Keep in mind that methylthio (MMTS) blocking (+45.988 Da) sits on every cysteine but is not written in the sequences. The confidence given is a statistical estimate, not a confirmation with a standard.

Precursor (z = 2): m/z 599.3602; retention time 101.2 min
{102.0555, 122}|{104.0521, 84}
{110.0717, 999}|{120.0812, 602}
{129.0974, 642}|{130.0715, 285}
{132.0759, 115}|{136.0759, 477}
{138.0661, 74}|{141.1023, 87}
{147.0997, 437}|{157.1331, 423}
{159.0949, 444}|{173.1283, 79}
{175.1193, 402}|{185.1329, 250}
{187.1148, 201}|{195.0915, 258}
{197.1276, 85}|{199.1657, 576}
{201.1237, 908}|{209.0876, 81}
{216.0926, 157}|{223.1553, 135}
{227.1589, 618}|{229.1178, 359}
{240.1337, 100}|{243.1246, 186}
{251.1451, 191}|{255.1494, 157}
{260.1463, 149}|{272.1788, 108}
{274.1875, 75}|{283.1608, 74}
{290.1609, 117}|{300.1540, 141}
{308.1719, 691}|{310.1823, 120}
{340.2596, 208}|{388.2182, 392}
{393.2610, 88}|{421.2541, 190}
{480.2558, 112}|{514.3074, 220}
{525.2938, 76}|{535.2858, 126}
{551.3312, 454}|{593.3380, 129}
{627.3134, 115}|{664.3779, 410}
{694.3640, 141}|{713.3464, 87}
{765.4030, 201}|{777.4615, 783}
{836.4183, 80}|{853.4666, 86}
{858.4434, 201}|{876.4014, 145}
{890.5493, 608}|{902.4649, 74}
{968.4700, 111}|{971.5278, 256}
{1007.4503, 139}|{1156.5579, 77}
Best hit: IGHLLALTGFR (99%)
PTMs: none
Bonds covered: 7 of 10
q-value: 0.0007
Protein's organism: Gallus gallus
Order not shown by the fragments: I1-G2, T8-F10
Identified fragments: 110.07 immonium H, 120.08 immonium F, 175.12 y1, 290.16 b3-H2O, 308.17 b3, 393.26 a4, 421.25 b4, 480.26 y4, 514.31 y9(2+), 593.34 y5, 664.38 y6, 777.46 y7, 890.55 y8

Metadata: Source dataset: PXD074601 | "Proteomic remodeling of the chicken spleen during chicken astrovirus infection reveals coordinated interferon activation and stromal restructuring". Origin (species): Gallus gallus. Sample conditions: strain: specific-pathogen-free White Leghorn; material: spleen; time: 4 days post-infection. Peptides were produced with trypsin as the protease. These spectra were measured on Q Exactive.